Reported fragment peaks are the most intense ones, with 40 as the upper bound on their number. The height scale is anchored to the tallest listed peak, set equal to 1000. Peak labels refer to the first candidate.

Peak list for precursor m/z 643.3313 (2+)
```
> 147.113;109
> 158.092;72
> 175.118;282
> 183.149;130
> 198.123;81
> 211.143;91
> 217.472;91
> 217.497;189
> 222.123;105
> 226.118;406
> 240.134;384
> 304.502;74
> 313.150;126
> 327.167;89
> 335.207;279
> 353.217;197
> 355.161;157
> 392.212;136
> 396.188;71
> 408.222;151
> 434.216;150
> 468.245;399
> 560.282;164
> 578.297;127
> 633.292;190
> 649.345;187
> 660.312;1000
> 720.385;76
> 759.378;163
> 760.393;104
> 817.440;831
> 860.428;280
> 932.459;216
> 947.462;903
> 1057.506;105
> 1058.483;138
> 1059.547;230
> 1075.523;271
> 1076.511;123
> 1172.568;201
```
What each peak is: 158.09 = y1-NH3 | 175.12 = y1 | 183.15 = a2 | 198.12 = internal PQ-CO | 211.14 = b2 | 226.12 = internal PQ | 313.15 = internal PQS | 408.22 = b4-H2O | 434.22 = y3 | 660.31 = y5 | 759.38 = y6 | 860.43 = y7 | 947.46 = y8 | 1057.51 = y9-H2O | 1058.48 = y9-NH3 | 1075.52 = y9 | 1172.57 = y10
Call: LPQSTVPEMQR
Confidence in the match: firm
Modified residues: none
Molecular formula: C54H92N16O18S
Explained intensity: 50%
Source protein: Probable ATP-dependent RNA helicase DHX35 (DHX35, Q9H5Z1)
Position in protein: 414-424

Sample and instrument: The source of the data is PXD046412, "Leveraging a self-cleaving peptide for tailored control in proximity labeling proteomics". The sample under study is from Homo sapiens. Sample conditions: material: cells; extract: streptavidin pull-down of biotinylated proteins. Digestion: trypsin. MS used: Q Exactive HF. Multiply charged fragments may be listed at their singly charged m/z, since the data were charge-deconvoluted.